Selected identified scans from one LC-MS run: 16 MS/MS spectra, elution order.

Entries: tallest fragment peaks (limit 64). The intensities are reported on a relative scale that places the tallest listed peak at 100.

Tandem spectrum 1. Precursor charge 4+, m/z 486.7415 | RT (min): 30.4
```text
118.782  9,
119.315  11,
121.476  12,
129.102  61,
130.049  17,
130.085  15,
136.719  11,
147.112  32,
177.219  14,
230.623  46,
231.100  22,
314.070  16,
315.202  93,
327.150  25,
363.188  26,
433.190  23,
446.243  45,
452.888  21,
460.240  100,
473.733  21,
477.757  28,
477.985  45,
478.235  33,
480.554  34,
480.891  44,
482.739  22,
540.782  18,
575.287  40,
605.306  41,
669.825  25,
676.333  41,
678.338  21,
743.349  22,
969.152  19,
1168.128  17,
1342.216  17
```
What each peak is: b2++ 129.102, y1-NH3 130.085, y1 147.112, y4++ 230.623, y3 363.188, y4 460.240, b9-NH3++ 540.782, b10-NH3++ 605.306, b11-NH3++ 669.825, b11++ 678.338
Peptide call: KKVEEEKPEEEEPSEK
Certainty: fairly high

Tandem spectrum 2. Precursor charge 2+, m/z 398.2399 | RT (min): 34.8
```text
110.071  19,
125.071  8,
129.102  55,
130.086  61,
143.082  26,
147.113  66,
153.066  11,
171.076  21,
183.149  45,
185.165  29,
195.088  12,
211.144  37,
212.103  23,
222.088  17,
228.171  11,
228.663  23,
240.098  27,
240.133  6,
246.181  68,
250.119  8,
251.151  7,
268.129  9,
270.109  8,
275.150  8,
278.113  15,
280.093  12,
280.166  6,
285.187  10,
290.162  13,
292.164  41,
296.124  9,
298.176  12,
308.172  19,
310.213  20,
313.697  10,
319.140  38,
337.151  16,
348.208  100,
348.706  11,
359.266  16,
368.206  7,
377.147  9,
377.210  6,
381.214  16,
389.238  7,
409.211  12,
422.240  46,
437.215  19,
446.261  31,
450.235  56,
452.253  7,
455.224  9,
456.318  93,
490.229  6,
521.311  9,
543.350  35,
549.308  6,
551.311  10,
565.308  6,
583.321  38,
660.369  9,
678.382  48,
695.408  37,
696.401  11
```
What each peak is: imm. H 110.071, y1-H2O 129.102, y1-NH3 130.086, y1 147.113, a2 185.165, y5++ 292.164, internal-LHG 308.172, y6++ 348.706, y3 389.238, internal-HGLE 437.215, y4 446.261, y5-H2O 565.308, y5 583.321, y6 696.401
Peptide call: VLHGLEK
Certainty: high

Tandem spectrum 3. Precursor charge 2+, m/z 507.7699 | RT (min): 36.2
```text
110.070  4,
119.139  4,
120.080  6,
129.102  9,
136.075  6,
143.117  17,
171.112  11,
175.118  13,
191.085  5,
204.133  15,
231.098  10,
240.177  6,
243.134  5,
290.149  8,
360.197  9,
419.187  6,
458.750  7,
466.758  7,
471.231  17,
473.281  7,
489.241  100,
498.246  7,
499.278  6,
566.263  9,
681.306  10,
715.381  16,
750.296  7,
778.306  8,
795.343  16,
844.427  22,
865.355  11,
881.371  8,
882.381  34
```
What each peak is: a2 143.117, b2 171.112, y1 175.118, y3 360.197, y4 473.281, y6 715.381, y7 844.427
Peptide call: AVENQLANR
Certainty: high

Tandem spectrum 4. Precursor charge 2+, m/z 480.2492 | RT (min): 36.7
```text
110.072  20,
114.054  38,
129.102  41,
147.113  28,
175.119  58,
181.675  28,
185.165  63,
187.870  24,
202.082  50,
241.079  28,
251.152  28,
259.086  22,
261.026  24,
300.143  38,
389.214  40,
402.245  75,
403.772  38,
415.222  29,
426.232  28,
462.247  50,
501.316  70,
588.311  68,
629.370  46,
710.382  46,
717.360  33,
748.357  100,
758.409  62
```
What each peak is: y1 175.119, b2 202.082, y3 402.245, y4 501.316, y5 629.370, y6 758.409
Peptide call: SNEQVNLR
Certainty: high

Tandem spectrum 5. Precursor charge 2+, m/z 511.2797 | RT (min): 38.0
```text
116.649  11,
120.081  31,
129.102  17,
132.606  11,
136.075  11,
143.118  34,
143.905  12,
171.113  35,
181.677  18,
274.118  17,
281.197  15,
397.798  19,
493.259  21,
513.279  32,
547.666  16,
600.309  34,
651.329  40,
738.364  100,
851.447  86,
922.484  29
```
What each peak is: y1-H2O 129.102, a2 143.118, b2 171.113, y7 651.329, y8 738.364, y9 851.447, y10 922.484
Peptide call: VALSSSSSGVK
Certainty: fairly high

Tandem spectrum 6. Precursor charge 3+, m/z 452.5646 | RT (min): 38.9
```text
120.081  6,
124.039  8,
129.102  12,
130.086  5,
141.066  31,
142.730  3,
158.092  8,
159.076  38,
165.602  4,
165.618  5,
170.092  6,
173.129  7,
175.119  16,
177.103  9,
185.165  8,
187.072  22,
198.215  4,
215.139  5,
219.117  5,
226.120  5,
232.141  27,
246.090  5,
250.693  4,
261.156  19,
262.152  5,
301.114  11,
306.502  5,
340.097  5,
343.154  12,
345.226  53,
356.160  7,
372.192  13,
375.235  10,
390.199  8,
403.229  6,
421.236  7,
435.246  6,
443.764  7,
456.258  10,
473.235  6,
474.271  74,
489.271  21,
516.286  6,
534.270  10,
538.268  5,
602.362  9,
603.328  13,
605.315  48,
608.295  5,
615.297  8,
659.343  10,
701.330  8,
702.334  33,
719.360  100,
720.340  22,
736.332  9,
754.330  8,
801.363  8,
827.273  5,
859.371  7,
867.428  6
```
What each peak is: y1-H2O 129.102, y1-NH3 130.086, a2 215.139, b4++ 226.120, y2 261.156, y3-H2O 372.192, y3 390.199, y4 489.271, b5 538.268, y5 602.362, b7-H2O 736.332, b7 754.330, b8 867.428
Peptide call: LEHASSEIVENK
Certainty: fairly high

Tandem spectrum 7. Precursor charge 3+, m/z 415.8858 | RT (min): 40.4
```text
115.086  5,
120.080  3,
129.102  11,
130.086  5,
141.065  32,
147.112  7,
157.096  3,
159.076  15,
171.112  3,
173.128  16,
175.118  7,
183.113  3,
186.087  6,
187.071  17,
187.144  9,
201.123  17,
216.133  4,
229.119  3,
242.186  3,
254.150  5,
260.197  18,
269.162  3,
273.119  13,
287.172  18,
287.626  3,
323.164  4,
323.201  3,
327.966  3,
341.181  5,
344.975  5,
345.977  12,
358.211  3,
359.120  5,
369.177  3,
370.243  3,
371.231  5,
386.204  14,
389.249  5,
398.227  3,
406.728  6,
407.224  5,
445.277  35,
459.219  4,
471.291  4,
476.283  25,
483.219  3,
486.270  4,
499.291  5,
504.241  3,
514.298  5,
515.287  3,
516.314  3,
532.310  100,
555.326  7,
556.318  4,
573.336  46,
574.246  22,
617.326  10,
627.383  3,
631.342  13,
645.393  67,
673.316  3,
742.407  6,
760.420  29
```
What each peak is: y1 175.118, b2 216.133, y5++ 287.172, b5++ 287.626, internal-QDD 359.120, y3 389.249, b4 459.219, y4 476.283, y5-H2O 555.326, y5 573.336, b5 574.246, b6 673.316
Peptide call: SKQDDVPSTLR
Certainty: high

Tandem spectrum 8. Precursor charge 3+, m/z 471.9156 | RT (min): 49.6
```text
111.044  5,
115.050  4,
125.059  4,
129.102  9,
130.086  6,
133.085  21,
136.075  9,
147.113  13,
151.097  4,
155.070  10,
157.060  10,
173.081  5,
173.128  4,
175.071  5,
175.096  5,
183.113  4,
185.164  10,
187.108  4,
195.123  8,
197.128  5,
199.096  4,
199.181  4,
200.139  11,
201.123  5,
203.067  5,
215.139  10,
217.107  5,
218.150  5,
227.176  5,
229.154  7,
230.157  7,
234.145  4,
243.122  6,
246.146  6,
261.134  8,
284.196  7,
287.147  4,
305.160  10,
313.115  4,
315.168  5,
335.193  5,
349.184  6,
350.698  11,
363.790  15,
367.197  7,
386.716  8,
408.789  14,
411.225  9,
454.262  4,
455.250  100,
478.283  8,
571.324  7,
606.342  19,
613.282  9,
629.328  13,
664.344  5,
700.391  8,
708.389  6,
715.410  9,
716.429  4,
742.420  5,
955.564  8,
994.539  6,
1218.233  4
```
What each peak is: y1-H2O 129.102, y1-NH3 130.086, y1 147.113, a2 175.071, y2-H2O 200.139, y2-NH3 201.123, b2 203.067, y2 218.150, b4-H2O 313.115, y8++ 478.283, y11++ 606.342, y8 955.564
Peptide call: SDAGQPLREELAK
Certainty: fairly high

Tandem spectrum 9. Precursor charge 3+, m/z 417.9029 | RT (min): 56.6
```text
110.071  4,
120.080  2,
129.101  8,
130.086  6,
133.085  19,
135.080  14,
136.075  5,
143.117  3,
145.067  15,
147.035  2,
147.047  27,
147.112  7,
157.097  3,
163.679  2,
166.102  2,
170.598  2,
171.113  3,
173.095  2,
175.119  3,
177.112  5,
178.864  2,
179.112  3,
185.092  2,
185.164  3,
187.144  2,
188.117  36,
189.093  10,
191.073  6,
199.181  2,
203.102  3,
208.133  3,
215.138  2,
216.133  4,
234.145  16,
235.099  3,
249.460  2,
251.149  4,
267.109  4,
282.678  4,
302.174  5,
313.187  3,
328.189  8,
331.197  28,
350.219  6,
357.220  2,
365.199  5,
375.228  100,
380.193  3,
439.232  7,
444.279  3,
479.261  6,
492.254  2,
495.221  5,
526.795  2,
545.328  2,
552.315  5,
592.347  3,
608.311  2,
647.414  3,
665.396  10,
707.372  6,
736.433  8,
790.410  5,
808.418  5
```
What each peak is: imm. H 110.071, y1-H2O 129.101, y1-NH3 130.086, y1 147.112, y3-H2O++ 157.097, y3++ 166.102, a2 185.164, y2-H2O 216.133, y2 234.145, y3-H2O 313.187, y3 331.197, b3 350.219, internal-LHE 380.193, y4 444.279, b4 479.261, internal-HELD 495.221, y5 545.328, b5 592.347, b6 707.372, b7-H2O 790.410, b7 808.418
Peptide call: VLHELDTLPSK
Certainty: high

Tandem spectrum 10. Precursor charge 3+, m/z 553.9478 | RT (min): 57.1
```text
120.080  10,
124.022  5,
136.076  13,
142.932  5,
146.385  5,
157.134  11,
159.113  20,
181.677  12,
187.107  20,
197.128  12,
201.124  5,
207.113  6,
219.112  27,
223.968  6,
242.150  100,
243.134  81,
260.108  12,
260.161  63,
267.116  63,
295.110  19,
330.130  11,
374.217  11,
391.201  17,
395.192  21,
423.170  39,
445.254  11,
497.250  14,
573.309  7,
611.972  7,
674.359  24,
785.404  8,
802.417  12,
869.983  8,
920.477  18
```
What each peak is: a2 187.107, b3 330.130, y3 374.217, y4 445.254, y5 573.309, y6 674.359, y7 802.417
Peptide call: VDDLSSQLQTQAAQR
Certainty: fairly high

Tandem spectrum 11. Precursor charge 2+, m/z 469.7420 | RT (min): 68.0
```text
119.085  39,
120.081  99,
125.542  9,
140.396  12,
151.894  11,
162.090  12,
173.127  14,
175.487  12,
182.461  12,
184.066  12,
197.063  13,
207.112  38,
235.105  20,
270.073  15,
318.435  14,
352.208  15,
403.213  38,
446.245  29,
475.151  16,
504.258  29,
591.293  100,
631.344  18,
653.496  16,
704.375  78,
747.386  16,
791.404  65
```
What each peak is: imm. F 120.081, a2 207.112, b2 235.105, y3 403.213, y4 504.258, y5 591.293, y6 704.375, y7 791.404
Peptide call: FSLSTPMR
Certainty: high

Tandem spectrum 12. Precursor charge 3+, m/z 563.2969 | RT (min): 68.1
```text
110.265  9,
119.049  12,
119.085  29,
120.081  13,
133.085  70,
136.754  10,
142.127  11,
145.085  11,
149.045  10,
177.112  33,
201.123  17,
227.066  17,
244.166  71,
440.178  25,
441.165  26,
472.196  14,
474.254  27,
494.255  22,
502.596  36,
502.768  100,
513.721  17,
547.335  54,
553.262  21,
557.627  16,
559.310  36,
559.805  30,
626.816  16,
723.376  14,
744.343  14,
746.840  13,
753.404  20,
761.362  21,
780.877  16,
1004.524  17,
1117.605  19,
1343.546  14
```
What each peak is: b2-NH3 227.066, y2 244.166, b4-H2O 440.178, b4-NH3 441.165, y8++ 474.254, y9-NH3++ 494.255, y9++ 502.768, b5-H2O 553.262, parent-NH3+++ 557.627, y10++ 559.310, b7-H2O 723.376, y9 1004.524, y10 1117.605
Peptide call: QDVDLLGPNNQHLPK
Certainty: fairly high

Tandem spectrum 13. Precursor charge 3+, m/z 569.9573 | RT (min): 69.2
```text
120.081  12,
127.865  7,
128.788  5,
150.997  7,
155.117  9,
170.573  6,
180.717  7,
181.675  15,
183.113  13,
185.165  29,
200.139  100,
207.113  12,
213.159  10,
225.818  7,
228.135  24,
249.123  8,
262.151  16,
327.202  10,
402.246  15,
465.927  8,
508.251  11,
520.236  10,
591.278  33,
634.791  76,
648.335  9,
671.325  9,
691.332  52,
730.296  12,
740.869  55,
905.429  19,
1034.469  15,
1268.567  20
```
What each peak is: imm. F 120.081, internal-IV-CO 185.165, a2 200.139, internal-IV 213.159, b2 228.135, y2 262.151, b3 327.202, y4 520.236, y9++ 591.278, y10++ 634.791, y5 648.335, y11++ 691.332, y12++ 740.869, y7 905.429, y8 1034.469, y10 1268.567
Peptide call: NIVISFEEQKEESR
Certainty: high

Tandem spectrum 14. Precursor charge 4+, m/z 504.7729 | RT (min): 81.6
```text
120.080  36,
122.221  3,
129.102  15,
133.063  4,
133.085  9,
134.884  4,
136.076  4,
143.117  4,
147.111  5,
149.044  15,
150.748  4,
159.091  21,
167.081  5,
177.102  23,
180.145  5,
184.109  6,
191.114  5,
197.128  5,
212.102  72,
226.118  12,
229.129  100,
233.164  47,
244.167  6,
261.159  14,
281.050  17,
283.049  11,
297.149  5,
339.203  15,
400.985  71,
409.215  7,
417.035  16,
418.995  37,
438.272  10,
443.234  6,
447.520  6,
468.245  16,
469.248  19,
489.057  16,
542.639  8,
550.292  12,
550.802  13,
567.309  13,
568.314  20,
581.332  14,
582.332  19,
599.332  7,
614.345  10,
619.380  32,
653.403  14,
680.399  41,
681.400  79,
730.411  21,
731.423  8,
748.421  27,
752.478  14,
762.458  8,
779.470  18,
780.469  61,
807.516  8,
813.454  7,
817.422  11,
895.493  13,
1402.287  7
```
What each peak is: imm. F 120.080, y1-H2O 129.102, imm. Y 136.076, y1 147.111, imm. W 159.091, a2 177.102, y2 244.167, y7++ 409.215, y15+++ 542.639, y10++ 550.292, y11++ 614.345, y15++ 813.454, y7 817.422
Peptide call: GFWGLEVKPGKPQAYNPK
Certainty: fairly high

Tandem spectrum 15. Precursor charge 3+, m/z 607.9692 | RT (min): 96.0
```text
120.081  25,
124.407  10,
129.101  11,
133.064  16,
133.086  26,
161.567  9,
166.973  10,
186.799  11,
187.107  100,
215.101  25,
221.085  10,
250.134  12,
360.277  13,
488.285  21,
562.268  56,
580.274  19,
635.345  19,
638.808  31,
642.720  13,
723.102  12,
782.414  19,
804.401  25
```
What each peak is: imm. F 120.081, y1-H2O 129.101, a2 187.107, b2 215.101, y5 488.285, y6 635.345, y11++ 638.808, y7 782.414, y14++ 804.401
Peptide call: DVAFLHNDQFFAAAQK
Certainty: fairly high

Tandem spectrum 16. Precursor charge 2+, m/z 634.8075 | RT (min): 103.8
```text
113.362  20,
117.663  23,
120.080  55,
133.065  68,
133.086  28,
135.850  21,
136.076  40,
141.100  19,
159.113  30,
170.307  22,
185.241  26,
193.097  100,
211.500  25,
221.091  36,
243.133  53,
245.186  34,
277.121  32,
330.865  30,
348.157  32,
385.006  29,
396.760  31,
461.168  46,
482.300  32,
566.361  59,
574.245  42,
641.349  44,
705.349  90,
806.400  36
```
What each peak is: imm. Y 136.076, a2 193.097, b2 221.091, y2 245.186, internal-SM(+15.99)L 348.157, internal-PESM(+15.99) 461.168, y6-CH4SO 641.349, y6 705.349, y7 806.400
Peptide call: GYIETPESM(+15.99)LL
Certainty: fairly high

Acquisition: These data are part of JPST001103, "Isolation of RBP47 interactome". Sample species: Arabidopsis thaliana. The study asks whether the stress granule protein TSN acts as a scaffold for stress granule composition in Arabidopsis. GFP-RBP47 protein complexes were immunoprecipitated from leaves of wild-type and tsn1 tsn2 double knockout plants under normal (23°C) or heat stress (39°C, 60 min) conditions. Free-GFP plants were the control, with two biological replicates. Sample details: material: leaf; extract: anti-GFP immunoprecipitate, on-bead tryptic digest. Digestion: trypsin. Instrument = LTQ Orbitrap.